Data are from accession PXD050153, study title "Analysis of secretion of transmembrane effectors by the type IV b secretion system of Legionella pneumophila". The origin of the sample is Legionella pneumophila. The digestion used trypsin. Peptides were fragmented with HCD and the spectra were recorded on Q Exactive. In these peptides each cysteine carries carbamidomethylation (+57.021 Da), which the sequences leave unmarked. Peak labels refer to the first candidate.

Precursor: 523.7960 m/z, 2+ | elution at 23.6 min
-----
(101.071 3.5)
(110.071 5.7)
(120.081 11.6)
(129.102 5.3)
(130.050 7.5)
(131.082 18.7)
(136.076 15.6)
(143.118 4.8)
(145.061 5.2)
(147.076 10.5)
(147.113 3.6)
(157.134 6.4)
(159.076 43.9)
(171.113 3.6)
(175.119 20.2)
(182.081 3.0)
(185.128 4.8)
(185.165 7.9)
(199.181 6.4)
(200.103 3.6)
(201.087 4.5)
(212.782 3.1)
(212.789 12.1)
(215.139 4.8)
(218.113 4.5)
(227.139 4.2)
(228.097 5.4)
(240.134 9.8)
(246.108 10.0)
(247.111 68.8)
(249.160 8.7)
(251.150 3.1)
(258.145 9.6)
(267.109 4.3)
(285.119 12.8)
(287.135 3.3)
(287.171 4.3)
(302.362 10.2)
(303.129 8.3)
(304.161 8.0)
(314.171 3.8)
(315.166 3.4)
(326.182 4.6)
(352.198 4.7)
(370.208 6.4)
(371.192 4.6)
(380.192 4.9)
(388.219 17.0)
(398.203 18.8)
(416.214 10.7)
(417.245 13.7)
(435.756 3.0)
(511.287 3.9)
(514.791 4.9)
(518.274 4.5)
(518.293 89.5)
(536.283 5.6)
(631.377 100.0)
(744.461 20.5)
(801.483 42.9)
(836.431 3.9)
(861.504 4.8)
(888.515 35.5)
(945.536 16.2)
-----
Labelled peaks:
175.119	y1 +R
304.161	y2 +E
417.245	y3 +I
518.293	y4 +T
631.377	y5 +I
744.461	y6 +L
801.483	y7 +G
888.515	y8 +S
945.536	y9 +G
159.076	b2 +TG
246.108	b3 +S
303.129	b4 +G
416.214	b5 +L
287.135	y2-NH3
435.756	y8-H2O++
228.097	b3-H2O
285.119	b4-H2O
398.203	b5-H2O
511.287	b6-H2O
131.082	a2
218.113	a3
388.219	a5
514.791	precursor-H2O++
143.118	int GL-CO
145.061	int GS
171.113	int GL
215.139	int IT
240.134	int SGL-H2O
258.145	int SGL
315.166	int GSGL
Shortlist:
1. TGSGLITIER	99%
Calculated mass: 1045.5768 Da; Precursor mass error: +0.6 ppm; Explained intensity: 67%; Cleavages seen: 9 of 9; Observed mass: 1045.577 Da; Specificity: one end was not made by the enzyme; Stretches of unproven order: none